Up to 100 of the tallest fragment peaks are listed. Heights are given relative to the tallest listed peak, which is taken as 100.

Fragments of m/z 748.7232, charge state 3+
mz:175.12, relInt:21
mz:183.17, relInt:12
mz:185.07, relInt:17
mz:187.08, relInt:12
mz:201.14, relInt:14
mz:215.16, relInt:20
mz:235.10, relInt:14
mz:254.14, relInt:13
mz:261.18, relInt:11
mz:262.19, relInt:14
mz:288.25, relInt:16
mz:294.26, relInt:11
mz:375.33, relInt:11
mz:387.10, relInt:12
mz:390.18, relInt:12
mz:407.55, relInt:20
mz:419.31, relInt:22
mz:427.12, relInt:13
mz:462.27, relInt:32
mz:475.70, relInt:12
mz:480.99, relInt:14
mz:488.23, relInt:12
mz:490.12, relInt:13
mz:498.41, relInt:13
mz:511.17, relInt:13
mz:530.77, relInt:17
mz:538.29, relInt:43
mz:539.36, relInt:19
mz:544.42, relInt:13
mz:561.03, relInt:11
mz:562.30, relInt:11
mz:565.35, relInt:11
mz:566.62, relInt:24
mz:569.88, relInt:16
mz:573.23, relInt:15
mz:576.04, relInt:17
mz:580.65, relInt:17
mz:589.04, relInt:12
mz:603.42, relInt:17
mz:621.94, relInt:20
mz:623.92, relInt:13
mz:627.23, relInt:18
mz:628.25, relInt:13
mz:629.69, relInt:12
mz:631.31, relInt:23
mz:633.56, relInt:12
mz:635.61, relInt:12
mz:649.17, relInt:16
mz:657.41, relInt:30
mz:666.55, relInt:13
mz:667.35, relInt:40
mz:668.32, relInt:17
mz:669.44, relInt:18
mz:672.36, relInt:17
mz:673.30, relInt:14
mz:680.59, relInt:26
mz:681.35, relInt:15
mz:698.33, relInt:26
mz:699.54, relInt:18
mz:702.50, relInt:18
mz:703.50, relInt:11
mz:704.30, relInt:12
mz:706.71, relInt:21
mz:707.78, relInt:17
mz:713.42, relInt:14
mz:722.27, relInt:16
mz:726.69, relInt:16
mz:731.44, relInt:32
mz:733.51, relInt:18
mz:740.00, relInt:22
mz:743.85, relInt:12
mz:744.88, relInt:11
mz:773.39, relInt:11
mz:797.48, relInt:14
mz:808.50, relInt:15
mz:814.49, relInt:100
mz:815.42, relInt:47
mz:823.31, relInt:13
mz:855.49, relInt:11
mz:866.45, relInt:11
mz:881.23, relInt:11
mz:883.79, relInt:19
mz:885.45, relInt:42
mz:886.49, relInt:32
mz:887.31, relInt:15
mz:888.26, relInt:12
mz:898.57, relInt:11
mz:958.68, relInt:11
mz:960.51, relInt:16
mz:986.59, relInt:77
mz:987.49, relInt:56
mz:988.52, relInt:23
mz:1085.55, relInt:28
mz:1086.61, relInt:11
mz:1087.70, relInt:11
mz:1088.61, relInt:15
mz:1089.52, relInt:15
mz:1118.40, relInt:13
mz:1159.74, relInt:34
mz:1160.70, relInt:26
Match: AKYVPITDAEAVTAFEYLSR
Confidence: 0.99
Precursor error: +0.2 ppm
From protein: Tryptophan synthase beta chain (trpB, B8I0V2)
Precursor neutral mass: 2243.148 Da
Peaks accounted for: y6 814.49, y8 986.59, y8 isotope 987.49, y6 isotope 815.42, y4 538.29, y7 885.45, y5 667.35, b11 1159.74, b4 462.27, y9 1085.55, b13^2 680.59, b11 isotope 1160.70, y1 175.12, y4 isotope 539.36, b6 672.36, y5 isotope 668.32, b10 1088.61, y2 262.19, b7 773.39, y3 375.33, y9 isotope 1086.61

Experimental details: Recorded for this sample: organism: Ruminiclostridium cellulolyticum + Desulfovibrio vulgaris + Methanospirillum hungatei + Methanosaeta concilii; strain: H10 + Hildenborough + JF-1 + GP6; material: cells (quad-culture cell pellet); medium: modified VM medium with 10 g/L cellulose. Proteolytic enzyme: trypsin. The peptide ions were fragmented by HCD; the mass spectrometer was LTQ Orbitrap Elite. Fragment masses are of low resolution, good to about 0.5 m/z.